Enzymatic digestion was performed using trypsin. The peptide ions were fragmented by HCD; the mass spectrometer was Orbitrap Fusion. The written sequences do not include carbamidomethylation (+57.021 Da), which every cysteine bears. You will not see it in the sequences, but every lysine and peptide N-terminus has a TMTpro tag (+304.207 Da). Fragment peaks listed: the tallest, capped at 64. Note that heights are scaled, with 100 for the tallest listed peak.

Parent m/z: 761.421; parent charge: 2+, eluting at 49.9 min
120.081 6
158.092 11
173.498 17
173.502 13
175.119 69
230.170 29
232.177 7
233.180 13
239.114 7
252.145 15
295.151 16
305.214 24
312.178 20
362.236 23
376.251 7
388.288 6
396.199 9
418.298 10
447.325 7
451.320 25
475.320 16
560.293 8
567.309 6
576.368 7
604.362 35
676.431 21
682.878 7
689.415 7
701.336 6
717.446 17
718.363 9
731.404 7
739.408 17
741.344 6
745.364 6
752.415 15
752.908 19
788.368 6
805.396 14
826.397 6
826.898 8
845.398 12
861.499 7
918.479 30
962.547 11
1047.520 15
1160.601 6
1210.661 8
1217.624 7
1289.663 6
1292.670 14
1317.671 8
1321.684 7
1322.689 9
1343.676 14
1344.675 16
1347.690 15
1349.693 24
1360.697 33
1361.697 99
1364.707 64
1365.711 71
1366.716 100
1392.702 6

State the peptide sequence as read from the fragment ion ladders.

The uncharged mass of the precursor at m/z 761.421 (2+) is 1520.827 Da.

y-ion ladder, read starting at the C-terminus, from H2O plus a proton (19.018):
y1 175.119: +156.101 = R
y2 312.178: +137.059 = H
y4 560.293: +248.115 = maybe F + T; order not shown
y6 718.363: +158.070 = maybe A + S, or G + T; order not shown
y7 805.396: +87.033 = S
y8 918.479: +113.083 = L/I
y9 1047.520: +129.041 = E
y10 1160.601: +113.081 = L/I
From the last y ion to the whole peptide (MH+): 361.23 = G with the terminal +304.21

Start at 1.007 (a proton) and follow the b series from the N-terminus:
b1 362.236: +361.229 = G with the terminal +304.21
b2 475.320: +113.084 = L/I
b3 604.362: +129.042 = E
b4 717.446: +113.084 = L/I
b6 861.499: +144.053 = maybe G + S; order not shown
b7 962.547: +101.048 = T
b9 1210.661: +248.114 = maybe F + T; order not shown
From the end of the b ladder to the whole peptide (MH+, less water): 293.16 = maybe H + R; order not shown

From b 861.499, y 718.363 and the neutral mass: 57.02 = G

Result: GLELSGT[248.114 Da]HR, incomplete where a mass is shown. Leu and Ile weigh the same, so both are written L.

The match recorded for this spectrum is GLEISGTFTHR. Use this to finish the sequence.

The gap of 248.114 is FT, calculated 248.116.
Its calculated mass is 1520.827 Da, and the precursor gives 1520.827.

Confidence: high
Peak identities: 120.081 (imm(F)), 158.092 (y1-NH3), 175.119 (y1), 295.151 (y2-NH3), 305.214 (tag ion), 312.178 (y2), 362.236 (b1), 396.199 (y3-NH3), 447.325 (a2), 475.320 (b2), 560.293 (y4), 576.368 (a3), 604.362 (b3), 701.336 (y6-NH3), 717.446 (b4), 718.363 (y6), 752.415 (parent-H2O 2+), 752.908 (parent-NH3 2+), 788.368 (y7-NH3), 805.396 (y7), 861.499 (b6), 918.479 (y8), 962.547 (b7), 1047.520 (y9), 1160.601 (y10), 1210.661 (b9)